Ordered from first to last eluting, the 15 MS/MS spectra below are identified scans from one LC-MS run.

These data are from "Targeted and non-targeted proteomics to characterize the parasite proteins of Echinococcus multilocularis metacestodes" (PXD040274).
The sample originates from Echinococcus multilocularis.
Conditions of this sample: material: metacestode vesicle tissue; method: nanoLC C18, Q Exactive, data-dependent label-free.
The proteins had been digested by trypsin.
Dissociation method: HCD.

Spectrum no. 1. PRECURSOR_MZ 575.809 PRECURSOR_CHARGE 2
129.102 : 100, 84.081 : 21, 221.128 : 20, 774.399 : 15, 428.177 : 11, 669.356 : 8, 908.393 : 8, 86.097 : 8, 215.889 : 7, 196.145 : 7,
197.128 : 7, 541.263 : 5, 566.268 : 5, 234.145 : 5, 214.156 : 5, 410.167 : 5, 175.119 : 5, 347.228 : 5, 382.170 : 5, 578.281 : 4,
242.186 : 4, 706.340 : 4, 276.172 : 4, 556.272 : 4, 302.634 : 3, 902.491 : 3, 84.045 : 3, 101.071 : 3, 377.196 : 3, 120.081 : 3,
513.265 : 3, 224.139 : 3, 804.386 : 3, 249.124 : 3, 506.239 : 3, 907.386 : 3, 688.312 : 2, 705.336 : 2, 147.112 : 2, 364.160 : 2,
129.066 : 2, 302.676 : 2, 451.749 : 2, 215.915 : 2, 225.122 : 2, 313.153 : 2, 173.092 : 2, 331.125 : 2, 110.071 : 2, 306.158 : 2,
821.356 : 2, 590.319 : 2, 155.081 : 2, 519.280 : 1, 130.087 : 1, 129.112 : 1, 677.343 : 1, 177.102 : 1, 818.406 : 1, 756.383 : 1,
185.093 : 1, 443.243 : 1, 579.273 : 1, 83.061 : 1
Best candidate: TFKPSAGDLKS [95%]
Peak labels:
84.08	immonium K-NH3
86.10	immonium L/I
120.08	immonium F
221.13	a2
234.15	y2
249.12	b2
313.15	internal-PSAG
331.13	internal-SAGD
347.23	y3
428.18	internal-PSAGD
443.24	y9-NH3^2
451.75	y9^2
519.28	y5
541.26	internal-PSAGDL
590.32	y6
677.34	y7
756.38	y8-H2O
774.40	y8
804.39	b8
902.49	y9

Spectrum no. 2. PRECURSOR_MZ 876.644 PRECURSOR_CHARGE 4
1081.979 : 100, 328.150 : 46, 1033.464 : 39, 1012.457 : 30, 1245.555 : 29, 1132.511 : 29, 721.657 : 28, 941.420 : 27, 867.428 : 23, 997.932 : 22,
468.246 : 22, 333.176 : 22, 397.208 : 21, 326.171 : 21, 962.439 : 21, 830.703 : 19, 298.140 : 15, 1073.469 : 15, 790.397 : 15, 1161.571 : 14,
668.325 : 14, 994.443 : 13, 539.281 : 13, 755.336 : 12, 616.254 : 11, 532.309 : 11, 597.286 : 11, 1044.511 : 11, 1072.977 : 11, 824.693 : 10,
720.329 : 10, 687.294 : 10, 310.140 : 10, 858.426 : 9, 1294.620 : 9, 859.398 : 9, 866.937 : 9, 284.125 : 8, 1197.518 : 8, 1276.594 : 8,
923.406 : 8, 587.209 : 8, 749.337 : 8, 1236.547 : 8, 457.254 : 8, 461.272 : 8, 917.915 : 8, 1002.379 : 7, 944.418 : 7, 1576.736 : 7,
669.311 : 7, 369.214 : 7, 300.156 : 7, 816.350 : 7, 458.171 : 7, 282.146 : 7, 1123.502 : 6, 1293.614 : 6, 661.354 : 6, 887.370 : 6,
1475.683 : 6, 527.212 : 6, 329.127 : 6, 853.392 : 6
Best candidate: APEVAAETDGAPETPAC[Carbamidomethyl]EETAQDKAGDEEAKGEK picked at isotope +2 [99%]
Peak labels:
282.15	internal-EVA-H2O
298.14	b3
300.16	internal-EVA
310.14	internal-PET-H2O
326.17	internal-PEV
328.15	internal-PET
329.13	internal-PAC[Carbamidomethyl]
333.18	y3
369.21	a4
397.21	b4
458.17	internal-PAC[Carbamidomethyl]E
461.27	y4
468.25	b5
532.31	y5
539.28	b6
587.21	internal-PAC[Carbamidomethyl]EE
597.29	internal-PEVAAE
661.35	y6
668.33	b7
721.66	y20^3
755.34	y21^3
790.40	y7
830.70	y23^3
853.39	y16^2
917.92	y17^2
923.41	b10-H2O
941.42	b10
944.42	y9-H2O
962.44	y9
994.44	b11-H2O
997.93	y18^2
1012.46	b11
1033.46	y10
1072.98	y20-H2O^2
1073.47	y20-NH3^2
1081.98	y20^2
1123.50	y21-H2O^2
1132.51	y21^2
1161.57	y11
1236.55	y23-H2O^2
1245.56	y23^2
1276.59	y12
1475.68	y14
1576.74	y15

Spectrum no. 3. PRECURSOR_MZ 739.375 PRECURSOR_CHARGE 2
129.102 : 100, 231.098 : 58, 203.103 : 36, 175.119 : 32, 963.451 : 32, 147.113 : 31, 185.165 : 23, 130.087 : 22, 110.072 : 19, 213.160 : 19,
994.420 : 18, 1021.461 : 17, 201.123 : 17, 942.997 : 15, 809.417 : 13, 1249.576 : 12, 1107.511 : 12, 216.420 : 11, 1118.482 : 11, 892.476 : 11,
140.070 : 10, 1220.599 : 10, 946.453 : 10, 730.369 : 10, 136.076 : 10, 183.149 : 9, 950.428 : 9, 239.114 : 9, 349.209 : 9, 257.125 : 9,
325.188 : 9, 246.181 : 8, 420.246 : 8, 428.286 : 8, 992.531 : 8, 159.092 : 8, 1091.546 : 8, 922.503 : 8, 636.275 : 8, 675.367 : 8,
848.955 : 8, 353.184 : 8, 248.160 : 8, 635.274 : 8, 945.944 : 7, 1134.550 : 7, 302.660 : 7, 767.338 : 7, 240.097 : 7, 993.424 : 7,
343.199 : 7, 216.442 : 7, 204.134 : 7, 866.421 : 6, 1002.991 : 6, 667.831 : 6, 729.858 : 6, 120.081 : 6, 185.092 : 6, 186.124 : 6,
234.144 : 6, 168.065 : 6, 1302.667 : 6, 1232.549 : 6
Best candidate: KVDIAC[Carbamidomethyl]DSNDLVK picked at isotope +1 [99%]
Peak labels:
129.10	y1-H2O
130.09	y1-NH3
147.11	y1
246.18	y2
325.19	b3-H2O
343.20	b3
675.37	y6
729.86	precursor-H2O^2
730.37	precursor-NH3^2
950.43	y8
1021.46	y9
1118.48	b10
1134.55	y10
1232.55	y11-NH3
1249.58	y11

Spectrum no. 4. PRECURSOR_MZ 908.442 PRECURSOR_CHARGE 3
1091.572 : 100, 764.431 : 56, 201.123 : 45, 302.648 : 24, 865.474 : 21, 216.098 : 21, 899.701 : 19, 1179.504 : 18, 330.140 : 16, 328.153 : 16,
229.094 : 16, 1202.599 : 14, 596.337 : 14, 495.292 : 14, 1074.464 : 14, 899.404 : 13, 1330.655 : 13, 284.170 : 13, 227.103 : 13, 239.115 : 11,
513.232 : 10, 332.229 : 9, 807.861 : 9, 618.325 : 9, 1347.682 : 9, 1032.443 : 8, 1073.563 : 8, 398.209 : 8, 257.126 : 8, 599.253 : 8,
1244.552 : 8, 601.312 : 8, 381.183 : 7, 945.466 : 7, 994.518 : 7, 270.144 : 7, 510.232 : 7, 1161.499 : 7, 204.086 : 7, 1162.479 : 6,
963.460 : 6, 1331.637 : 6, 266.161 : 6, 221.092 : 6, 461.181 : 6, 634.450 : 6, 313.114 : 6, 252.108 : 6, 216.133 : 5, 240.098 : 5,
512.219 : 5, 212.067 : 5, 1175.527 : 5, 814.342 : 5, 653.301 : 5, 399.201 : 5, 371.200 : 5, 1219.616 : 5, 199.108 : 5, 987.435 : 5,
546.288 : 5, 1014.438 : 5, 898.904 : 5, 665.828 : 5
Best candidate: SITNNMSTQANNVQQPETPATYGKK picked at isotope +1 [85%]
Peak labels:
199.11	internal-TP
201.12	b2
216.10	internal-TN
221.09	internal-YG
227.10	internal-PE
229.09	internal-NN
257.13	internal-QQ
270.14	internal-TPA
330.14	internal-TNN
332.23	y3
398.21	b4-H2O
399.20	internal-ANNV
461.18	internal-TNNM
495.29	y4
513.23	b5-NH3
546.29	y10^2
596.34	y5
601.31	y11-H2O^2
618.33	internal-PATYGK
665.83	y12-NH3^2
764.43	y7
865.47	y8
994.52	y9
1073.56	y10-H2O
1091.57	y10
1202.60	y11-NH3
1219.62	y11
1330.66	y12-NH3
1347.68	y12

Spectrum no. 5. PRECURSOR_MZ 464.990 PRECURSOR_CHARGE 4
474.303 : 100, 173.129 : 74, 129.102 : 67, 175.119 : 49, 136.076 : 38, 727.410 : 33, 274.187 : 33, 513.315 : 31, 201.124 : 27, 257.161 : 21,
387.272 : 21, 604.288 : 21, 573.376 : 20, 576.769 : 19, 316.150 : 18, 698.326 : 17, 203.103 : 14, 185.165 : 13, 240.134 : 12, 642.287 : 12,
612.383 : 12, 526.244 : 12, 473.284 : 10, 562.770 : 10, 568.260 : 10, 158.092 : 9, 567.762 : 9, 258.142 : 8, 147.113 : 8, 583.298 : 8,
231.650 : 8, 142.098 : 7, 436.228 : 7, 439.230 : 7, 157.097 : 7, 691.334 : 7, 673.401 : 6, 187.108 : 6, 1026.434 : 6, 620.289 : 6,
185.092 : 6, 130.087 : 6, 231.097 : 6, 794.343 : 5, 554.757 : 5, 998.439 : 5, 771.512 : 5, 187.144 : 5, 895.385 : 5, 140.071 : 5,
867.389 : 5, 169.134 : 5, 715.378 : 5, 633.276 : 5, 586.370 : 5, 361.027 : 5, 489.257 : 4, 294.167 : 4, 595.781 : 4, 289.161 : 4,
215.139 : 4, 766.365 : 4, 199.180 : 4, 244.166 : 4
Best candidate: KETSGNYRDTMVSIVR picked at isotope +1 [99%]
Peak labels:
136.08	immonium Y
158.09	y1-NH3
173.13	internal-SI-CO
175.12	y1
187.11	internal-VS
201.12	internal-SI
203.10	internal-ET-CO
231.10	internal-ET
240.13	b2-H2O
257.16	y2-NH3
258.14	b2
274.19	y2
387.27	y3
474.30	y4
526.24	b9^2
567.76	b10-H2O^2
568.26	b10-NH3^2
573.38	y5
576.77	b10^2
633.28	b11-H2O^2
642.29	b11^2

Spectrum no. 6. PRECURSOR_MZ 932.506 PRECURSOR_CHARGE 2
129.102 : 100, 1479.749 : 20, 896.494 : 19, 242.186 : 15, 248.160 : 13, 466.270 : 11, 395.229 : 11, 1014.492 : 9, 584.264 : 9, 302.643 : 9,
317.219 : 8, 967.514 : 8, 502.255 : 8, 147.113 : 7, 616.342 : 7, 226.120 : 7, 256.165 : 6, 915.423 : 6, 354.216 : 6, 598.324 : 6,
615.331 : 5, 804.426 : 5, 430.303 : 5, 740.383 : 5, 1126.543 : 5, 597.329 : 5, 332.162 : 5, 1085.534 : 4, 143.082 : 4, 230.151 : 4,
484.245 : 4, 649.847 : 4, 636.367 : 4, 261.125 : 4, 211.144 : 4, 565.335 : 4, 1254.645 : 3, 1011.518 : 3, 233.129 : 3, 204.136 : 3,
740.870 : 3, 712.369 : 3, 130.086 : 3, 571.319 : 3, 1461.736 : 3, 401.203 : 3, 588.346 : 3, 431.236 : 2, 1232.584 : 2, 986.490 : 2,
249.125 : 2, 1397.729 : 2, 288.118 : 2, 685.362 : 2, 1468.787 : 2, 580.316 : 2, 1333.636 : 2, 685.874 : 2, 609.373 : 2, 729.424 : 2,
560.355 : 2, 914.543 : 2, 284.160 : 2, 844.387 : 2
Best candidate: AAIKPQKDDPYAVAFTK picked at isotope +1 [99%]
Peak labels:
129.10	y1-H2O
130.09	y1-NH3
143.08	b2
147.11	y1
230.15	y2-H2O
248.16	y2
256.17	b3
332.16	internal-PYA
354.22	internal-KPQ
395.23	y3
466.27	y4
565.34	y5
584.26	internal-PQKDD
609.37	b6
636.37	y6
649.85	b12^2
740.38	y13^2
804.43	y14^2
896.49	y8
967.51	b9
1011.52	y9
1126.54	y10
1254.65	y11
1397.73	b13
1461.74	y13-H2O
1468.79	b14
1479.75	y13

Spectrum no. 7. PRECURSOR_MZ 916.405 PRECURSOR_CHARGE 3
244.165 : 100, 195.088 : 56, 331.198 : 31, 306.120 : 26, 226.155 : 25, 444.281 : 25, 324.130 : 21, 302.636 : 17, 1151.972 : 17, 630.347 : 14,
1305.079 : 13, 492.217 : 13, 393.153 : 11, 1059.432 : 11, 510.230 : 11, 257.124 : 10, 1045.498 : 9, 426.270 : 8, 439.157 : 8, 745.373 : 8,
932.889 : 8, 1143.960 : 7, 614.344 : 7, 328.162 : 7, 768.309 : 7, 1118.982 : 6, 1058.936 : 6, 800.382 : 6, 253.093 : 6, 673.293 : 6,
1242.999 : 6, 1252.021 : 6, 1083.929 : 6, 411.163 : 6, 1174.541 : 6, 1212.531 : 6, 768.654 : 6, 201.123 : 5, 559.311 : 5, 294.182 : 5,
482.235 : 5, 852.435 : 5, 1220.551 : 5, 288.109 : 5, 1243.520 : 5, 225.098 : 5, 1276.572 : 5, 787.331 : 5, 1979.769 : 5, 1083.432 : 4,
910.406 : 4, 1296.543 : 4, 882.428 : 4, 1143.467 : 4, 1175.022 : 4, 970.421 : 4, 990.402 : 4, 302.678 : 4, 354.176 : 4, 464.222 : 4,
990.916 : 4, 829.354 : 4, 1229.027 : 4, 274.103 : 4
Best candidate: HGESVYNQENRFC[Carbamidomethyl]GWHDADLSPK picked at isotope +1 [99%]
Peak labels:
195.09	b2
201.12	internal-LS
225.10	internal-HD-CO
226.16	y2-H2O
244.17	y2
253.09	internal-HD
274.10	internal-GES
306.12	b3-H2O
324.13	b3
331.20	y3
393.15	b4-H2O
411.16	b4
426.27	y4-H2O
439.16	internal-HDAD
444.28	y4
482.24	a5
492.22	b5-H2O
510.23	b5
559.31	y5
630.35	y6
673.29	b6
745.37	y7
787.33	b7
882.43	y8
910.41	precursor-NH3^3
932.89	b15^2
1058.94	b17^2
1059.43	b17^2 isotope
1118.98	y18^2
1143.47	b19-NH3^2
1143.96	b19-NH3^2 isotope
1151.97	b19^2
1243.52	b21-NH3^2
1252.02	b21^2
1276.57	y21^2
1305.08	y22^2

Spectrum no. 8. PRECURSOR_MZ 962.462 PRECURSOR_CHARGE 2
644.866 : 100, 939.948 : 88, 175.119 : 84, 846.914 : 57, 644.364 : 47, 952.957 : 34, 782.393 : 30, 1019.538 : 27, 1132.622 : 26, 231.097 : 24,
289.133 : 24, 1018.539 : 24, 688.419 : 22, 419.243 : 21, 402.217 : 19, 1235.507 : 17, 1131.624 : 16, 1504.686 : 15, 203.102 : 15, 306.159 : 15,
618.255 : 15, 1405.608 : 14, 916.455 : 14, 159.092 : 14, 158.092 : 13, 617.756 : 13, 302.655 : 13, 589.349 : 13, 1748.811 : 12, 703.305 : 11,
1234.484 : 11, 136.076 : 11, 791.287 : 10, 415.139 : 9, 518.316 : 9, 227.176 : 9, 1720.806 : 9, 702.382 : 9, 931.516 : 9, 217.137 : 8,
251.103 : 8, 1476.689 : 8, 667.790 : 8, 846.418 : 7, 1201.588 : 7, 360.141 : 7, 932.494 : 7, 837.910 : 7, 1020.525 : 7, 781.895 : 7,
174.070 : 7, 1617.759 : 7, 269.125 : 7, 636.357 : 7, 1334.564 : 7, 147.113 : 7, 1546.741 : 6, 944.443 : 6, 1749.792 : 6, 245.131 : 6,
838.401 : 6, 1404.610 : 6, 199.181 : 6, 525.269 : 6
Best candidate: TEEC[Carbamidomethyl]DRLSNEVAVLMR picked at isotope +2 [90%]; else TEEC[Carbamidomethyl]DRLSN[Deamidated]EVAVLMR picked at isotope +1 [10%]
Peak labels (best match):
158.09	y1-NH3
175.12	y1
203.10	a2
217.14	internal-LM-CO
231.10	b2
245.13	internal-LM
289.13	y2-NH3
306.16	y2
360.14	b3
402.22	y3-NH3
419.24	y3
518.32	y4
589.35	y5
617.76	b10^2
618.26	b10^2 isotope
644.36	y11^2
644.87	y11^2 isotope
688.42	y6
781.90	y13^2
782.39	y13^2 isotope
837.91	y14-NH3^2
846.42	y14^2
846.91	y14^2 isotope
931.52	y8
952.96	precursor-NH3^2
1018.54	y9
1019.54	y9 isotope
1131.62	y10
1132.62	y10 isotope
1404.61	b12
1405.61	b12 isotope

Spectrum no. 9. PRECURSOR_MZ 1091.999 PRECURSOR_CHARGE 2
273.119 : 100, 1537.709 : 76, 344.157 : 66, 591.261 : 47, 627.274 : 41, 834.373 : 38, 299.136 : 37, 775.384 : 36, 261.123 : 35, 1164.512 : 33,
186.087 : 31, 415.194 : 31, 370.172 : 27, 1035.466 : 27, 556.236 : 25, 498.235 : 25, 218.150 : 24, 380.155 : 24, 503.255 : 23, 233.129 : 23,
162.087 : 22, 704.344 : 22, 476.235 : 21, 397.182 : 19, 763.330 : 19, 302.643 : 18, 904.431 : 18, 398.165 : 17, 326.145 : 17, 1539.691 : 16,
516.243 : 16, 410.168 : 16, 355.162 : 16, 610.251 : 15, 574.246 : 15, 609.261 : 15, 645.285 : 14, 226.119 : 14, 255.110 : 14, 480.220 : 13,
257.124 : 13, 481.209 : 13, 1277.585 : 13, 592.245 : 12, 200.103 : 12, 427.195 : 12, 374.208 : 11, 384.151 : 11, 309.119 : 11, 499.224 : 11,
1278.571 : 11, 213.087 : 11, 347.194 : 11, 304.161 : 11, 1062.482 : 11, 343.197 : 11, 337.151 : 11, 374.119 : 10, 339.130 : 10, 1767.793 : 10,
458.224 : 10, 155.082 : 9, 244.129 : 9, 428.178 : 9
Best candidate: SGQAATEPYIEMEAIDEEAK picked at isotope +1 [99%]
Peak labels:
186.09	internal-GQ
200.10	internal-QA
218.15	y2
226.12	internal-AAT-H2O
233.13	internal-PY-CO
244.13	internal-AAT
255.11	b3-H2O
257.12	internal-GQA
261.12	internal-PY
273.12	b3
326.15	b4-H2O
344.16	b4
347.19	y3
374.12	internal-DEE
374.21	internal-PYI
397.18	b5-H2O
398.17	b5-NH3
415.19	b5
458.22	y4-H2O
476.24	y4
498.24	b6-H2O
516.24	b6
591.26	y5
627.27	b7-H2O
645.29	b7
704.34	y6
763.33	internal-PYIEME
775.38	y7
904.43	y8
1035.47	y9
1164.51	y10
1277.59	y11
1278.57	b12
1537.71	y13
1767.79	y15

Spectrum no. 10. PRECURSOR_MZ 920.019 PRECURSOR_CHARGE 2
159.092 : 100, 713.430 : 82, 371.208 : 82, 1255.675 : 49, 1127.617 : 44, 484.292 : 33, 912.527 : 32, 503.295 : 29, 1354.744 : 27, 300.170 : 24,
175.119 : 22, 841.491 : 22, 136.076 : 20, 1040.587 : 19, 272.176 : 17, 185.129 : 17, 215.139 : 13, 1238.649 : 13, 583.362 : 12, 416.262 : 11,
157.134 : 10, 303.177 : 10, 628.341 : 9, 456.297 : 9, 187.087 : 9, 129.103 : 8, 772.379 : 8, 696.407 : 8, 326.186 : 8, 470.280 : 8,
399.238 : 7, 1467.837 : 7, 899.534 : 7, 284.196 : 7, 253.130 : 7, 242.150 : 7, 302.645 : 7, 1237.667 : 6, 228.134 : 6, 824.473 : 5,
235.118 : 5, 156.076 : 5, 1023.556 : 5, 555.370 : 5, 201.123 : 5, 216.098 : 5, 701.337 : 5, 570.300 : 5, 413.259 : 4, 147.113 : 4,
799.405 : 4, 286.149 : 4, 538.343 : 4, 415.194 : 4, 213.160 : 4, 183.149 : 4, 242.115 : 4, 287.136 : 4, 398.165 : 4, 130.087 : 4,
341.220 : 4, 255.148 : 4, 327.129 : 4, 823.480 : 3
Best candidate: ALWLVQSQAQPISLQR picked at isotope +1 [99%]
Peak labels:
157.13	a2
159.09	immonium W
175.12	y1
185.13	b2
201.12	internal-IS
213.16	internal-LV
216.10	internal-QS
228.13	internal-VQ
242.15	internal-LQ
272.18	internal-LW-CO
286.15	y2-NH3
287.14	internal-SQA
300.17	internal-LW
303.18	y2
341.22	internal-LVQ
371.21	b3
399.24	y3-NH3
415.19	internal-QSQA
416.26	y3
456.30	a4
484.29	b4
503.30	y4
555.37	a5
583.36	b5
628.34	y11^2
696.41	y6-NH3
713.43	y6
823.48	y7-H2O
841.49	y7
912.53	y8
1023.56	y9-NH3
1040.59	y9
1127.62	y10
1237.67	y11-H2O
1238.65	y11-NH3
1255.68	y11
1354.74	y12
1467.84	y13

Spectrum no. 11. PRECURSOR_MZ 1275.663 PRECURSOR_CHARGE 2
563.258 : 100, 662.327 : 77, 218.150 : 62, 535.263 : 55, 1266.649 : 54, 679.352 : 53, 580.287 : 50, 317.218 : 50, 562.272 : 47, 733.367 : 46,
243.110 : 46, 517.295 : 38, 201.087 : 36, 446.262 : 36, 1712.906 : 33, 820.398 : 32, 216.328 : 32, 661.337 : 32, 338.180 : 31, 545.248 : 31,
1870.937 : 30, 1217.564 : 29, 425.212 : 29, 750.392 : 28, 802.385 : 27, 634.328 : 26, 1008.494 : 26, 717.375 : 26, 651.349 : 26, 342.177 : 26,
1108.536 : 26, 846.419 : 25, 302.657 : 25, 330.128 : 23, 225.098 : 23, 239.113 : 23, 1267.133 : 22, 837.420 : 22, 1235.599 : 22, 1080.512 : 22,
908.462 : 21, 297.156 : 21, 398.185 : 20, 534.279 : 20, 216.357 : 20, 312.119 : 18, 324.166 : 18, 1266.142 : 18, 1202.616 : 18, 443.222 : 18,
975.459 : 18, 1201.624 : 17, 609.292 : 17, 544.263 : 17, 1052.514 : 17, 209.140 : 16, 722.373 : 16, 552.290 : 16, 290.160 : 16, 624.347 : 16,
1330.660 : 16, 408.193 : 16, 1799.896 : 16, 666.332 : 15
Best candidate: QNVTHVASPYHILLEEAEAEVAK picked at isotope +2 [99%]
Peak labels:
201.09	internal-EA
218.15	y2
225.10	b2-H2O
239.11	internal-TH
243.11	b2
312.12	internal-EEA-H2O
317.22	y3
324.17	b3-H2O
330.13	internal-EEA
338.18	internal-VTH
342.18	b3
398.19	internal-PYH
425.21	b4-H2O
443.22	b4
446.26	y4
517.30	y5
552.29	a5
562.27	b5-H2O
563.26	b5-NH3
580.29	b5
609.29	b11-NH3^2
624.35	internal-PYHIL
661.34	b6-H2O
662.33	b6-NH3
679.35	b6
717.38	y7
722.37	b13-NH3^2
733.37	b7-NH3
750.39	b7
820.40	b8-NH3
837.42	b8
846.42	y8
975.46	y9
1080.51	b10-NH3
1201.62	y11
1217.56	b11-NH3
1266.14	precursor-NH3^2
1266.65	precursor-NH3^2 isotope
1330.66	b12-NH3

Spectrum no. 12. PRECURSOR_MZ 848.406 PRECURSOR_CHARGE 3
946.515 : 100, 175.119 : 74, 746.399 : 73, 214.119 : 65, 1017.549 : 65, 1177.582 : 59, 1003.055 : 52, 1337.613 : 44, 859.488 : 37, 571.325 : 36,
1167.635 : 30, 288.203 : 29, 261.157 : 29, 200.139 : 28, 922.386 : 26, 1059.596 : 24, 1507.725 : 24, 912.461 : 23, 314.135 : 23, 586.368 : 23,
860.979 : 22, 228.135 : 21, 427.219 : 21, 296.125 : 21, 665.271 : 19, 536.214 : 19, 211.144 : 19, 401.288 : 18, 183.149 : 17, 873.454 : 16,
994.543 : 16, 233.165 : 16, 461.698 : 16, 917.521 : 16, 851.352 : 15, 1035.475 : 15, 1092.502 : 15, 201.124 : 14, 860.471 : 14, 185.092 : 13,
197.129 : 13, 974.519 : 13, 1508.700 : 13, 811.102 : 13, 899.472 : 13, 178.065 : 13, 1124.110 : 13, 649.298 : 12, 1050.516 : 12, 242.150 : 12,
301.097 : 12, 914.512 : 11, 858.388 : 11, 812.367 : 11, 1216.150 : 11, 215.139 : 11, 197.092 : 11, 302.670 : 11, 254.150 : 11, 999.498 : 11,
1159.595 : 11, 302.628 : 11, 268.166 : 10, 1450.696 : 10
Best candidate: M[Oxidation]KGC[Carbamidomethyl]TAWAIGLC[Carbamidomethyl]C[Carbamidomethyl]ASLC[Carbamidomethyl]NAILR picked at isotope +1 [90%]
Peak labels:
175.12	y1
201.12	internal-SL
242.15	internal-AIG
288.20	y2
401.29	y3
461.70	b8^2
586.37	y5
665.27	b6
746.40	y6
851.35	b7
858.39	b8-CH4SO
859.49	y7
922.39	b8
946.52	y8
1017.55	y9
1035.48	b9
1092.50	b10
1177.58	y10
1337.61	y11
1450.70	y12
1507.73	y13

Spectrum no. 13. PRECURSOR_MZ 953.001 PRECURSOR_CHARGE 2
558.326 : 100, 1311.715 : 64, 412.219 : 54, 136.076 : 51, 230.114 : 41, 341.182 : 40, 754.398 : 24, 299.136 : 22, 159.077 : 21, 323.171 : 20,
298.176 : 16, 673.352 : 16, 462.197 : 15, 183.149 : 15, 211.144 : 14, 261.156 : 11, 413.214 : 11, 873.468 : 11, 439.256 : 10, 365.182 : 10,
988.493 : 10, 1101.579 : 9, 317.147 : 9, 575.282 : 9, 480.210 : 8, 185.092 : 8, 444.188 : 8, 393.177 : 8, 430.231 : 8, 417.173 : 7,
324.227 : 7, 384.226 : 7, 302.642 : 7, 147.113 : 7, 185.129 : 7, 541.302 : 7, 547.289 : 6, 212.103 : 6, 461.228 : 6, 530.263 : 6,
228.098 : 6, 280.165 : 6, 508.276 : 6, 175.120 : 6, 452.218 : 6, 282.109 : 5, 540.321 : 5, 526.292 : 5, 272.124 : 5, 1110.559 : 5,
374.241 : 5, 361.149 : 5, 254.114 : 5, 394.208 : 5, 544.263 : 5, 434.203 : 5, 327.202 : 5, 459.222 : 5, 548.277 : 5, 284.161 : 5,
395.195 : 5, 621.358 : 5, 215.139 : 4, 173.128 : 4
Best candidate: TGAYSIPILDSIDPSLNK picked at isotope +1 [99%]
Peak labels:
136.08	immonium Y
147.11	y1
159.08	b2
183.15	internal-IP-CO
185.09	internal-PS
211.14	internal-IP
212.10	b3-H2O
230.11	b3
261.16	y2
280.17	internal-SIP-H2O
298.18	internal-SIP
324.23	internal-IPI
365.18	a4
374.24	y3
393.18	b4
412.22	internal-PSLN
439.26	internal-PILD
462.20	b5-H2O
480.21	b5
541.30	y5-NH3
558.33	y5
575.28	b6-H2O
673.35	y6
873.47	y8
988.49	y9
1101.58	y10
1311.72	y12

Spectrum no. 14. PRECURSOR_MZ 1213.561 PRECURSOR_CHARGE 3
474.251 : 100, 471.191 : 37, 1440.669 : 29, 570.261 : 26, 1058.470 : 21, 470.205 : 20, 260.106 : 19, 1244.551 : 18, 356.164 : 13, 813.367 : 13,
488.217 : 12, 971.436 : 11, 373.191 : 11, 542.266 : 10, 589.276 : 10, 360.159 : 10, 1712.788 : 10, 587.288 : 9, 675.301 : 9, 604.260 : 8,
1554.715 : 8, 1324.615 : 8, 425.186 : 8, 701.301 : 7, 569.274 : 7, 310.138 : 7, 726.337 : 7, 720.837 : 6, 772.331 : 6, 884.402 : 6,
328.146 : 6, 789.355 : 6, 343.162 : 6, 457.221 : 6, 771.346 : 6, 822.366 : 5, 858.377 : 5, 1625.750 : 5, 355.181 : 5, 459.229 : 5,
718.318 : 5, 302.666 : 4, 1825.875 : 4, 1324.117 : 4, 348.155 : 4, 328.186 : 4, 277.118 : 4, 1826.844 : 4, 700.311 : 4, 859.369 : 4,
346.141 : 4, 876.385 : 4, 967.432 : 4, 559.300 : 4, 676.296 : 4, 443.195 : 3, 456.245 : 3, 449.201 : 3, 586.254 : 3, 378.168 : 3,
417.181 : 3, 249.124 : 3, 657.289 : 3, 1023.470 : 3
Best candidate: QMLDVMASNPETFEAFLSANPVWSSASHDPAMR picked at isotope +2 [98%]
Peak labels:
249.12	internal-TF
260.11	b2
277.12	internal-FE
328.19	internal-LDV
346.14	internal-DVM
348.16	internal-FEA
355.18	b3-H2O
356.16	b3-NH3
360.16	internal-MLD
373.19	b3
378.17	internal-ETF
417.18	internal-DVMA
449.20	internal-TFEA
457.22	y4-NH3
459.23	internal-MLDV
470.21	b4-H2O
471.19	b4-NH3
474.25	y4
488.22	b4
569.27	b5-H2O
570.26	b5-NH3
587.29	b5
589.28	y5
604.26	internal-PETFE
675.30	internal-PETFEA
700.31	b6-H2O
701.30	b6-NH3
720.84	y13^2
726.34	y6
771.35	b7-H2O
772.33	b7-NH3
813.37	y7
858.38	b8-H2O
859.37	b8-NH3
884.40	y8
971.44	y9
1058.47	y10
1244.55	y11
1324.12	y24^2
1324.62	y24^2 isotope
1440.67	y13
1554.72	y14
1625.75	y15
1712.79	y16
1825.88	y17

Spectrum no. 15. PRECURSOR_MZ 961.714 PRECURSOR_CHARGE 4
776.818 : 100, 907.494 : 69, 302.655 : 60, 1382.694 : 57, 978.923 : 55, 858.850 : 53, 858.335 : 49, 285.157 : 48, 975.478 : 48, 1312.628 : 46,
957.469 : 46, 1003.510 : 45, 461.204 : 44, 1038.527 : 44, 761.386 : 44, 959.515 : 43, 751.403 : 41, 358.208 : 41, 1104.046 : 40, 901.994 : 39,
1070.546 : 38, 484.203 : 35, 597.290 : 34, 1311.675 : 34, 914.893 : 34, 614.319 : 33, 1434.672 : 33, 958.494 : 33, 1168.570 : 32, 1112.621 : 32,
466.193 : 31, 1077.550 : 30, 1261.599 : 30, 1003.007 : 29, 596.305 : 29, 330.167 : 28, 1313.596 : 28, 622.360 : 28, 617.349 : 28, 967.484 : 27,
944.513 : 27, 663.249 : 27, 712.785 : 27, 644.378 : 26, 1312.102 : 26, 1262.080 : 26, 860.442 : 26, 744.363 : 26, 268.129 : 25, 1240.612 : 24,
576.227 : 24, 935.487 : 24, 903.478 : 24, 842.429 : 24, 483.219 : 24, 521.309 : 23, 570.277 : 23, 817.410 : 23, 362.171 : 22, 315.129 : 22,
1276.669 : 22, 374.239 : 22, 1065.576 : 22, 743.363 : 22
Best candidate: QGVSEIFVDPFTDAEMAAETAHLAAYSFDELKNPK picked at isotope +2 [99%]
Peak labels:
268.13	b3-NH3
285.16	b3
330.17	internal-SEI
358.21	y3
362.17	internal-FVD
461.20	internal-DPFT
483.22	b5-H2O
484.20	b5-NH3
596.31	b6-H2O
597.29	b6-NH3
614.32	b6
743.36	b7-H2O
744.36	b7-NH3
761.39	b7
842.43	b8-H2O
860.44	b8
957.47	b9-H2O
958.49	y17-H2O^2
967.48	y17^2
975.48	b9
1003.01	y18^2
1003.51	y18^2 isotope
1038.53	y19^2
1077.55	y9
1104.05	y20^2
1168.57	y21^2
1240.61	y10
1261.60	y23^2
1311.68	y11
1312.10	y24^2
1382.69	y12